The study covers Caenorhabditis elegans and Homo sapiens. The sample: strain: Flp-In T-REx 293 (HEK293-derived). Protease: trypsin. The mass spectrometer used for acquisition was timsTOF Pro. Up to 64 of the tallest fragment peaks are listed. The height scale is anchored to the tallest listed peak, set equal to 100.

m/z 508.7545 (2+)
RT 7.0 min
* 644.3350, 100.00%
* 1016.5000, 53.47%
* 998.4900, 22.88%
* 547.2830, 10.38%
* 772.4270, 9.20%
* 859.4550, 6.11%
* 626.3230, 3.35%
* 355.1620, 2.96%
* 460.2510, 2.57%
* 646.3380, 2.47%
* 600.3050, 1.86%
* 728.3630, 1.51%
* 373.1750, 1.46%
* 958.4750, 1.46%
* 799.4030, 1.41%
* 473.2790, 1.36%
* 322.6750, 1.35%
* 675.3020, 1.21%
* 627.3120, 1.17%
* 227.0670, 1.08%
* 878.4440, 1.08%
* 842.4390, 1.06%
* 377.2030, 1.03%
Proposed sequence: (ac)-DSKPSSTPR
Match confidence: 0.85
Lower-ranked matches: anything else, 0.15
Molecular formula: C41H69N13O17; Organism: Homo sapiens; Stretches of unproven order: S6-R9
Matched peaks:
460.25 → y4
547.28 → y5 +S
644.34 → y6 +P
322.68 → y6++
772.43 → y7 +K
859.46 → y8 +S
373.18 → b3 +(ac)-DSK
626.32 → y6-H2O
627.31 → y6-NH3
842.44 → y8-NH3
227.07 → b2-H2O
355.16 → b3-H2O
1016.50 → parent